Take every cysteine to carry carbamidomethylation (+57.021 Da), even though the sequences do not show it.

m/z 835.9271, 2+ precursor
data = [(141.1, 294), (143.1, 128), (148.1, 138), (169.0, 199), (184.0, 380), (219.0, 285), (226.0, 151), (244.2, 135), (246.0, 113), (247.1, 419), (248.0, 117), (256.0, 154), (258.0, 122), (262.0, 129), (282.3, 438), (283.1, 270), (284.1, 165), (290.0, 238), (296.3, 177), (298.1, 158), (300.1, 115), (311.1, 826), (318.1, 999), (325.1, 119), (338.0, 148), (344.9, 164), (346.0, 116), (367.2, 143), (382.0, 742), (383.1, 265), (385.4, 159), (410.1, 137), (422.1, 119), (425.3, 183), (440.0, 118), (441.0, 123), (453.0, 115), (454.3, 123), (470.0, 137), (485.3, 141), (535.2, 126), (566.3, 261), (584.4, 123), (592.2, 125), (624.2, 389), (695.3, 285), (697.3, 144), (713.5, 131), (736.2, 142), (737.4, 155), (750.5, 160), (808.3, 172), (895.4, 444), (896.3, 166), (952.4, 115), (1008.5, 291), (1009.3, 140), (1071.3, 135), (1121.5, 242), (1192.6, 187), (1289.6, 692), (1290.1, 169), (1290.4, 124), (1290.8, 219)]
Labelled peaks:
| m/z | ion |
|---|---|
| 311.1 | b2+ |
| 382.0 | b3+ |
| 1289.6 | y12+ |
| 895.4 | y8+ |
| 624.2 | y5+ |
| 1008.5 | y9+ |
| 695.3 | y6+ |
| 383.1 | b3+ iso1 |
| 1121.5 | y10+ |
| 1192.6 | y11+ |
| 425.3 | y3+ |
| 808.3 | y7+ |
| 896.3 | y8+ iso1 |
| 262.0 | y2+ |
Best hit: M(+15.99)YAPAILSLAAQYDK (confident)
Modified residues: oxidation on M1
Calculated monoisotopic mass: 1669.8385 Da
Precursor mass error: +0.7 ppm
Bond coverage: 11 of 14
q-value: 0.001

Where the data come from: The enzyme used for digestion was trypsin. Fragmentation was carried out by HCD. Fragment tolerance: 0.5 m/z.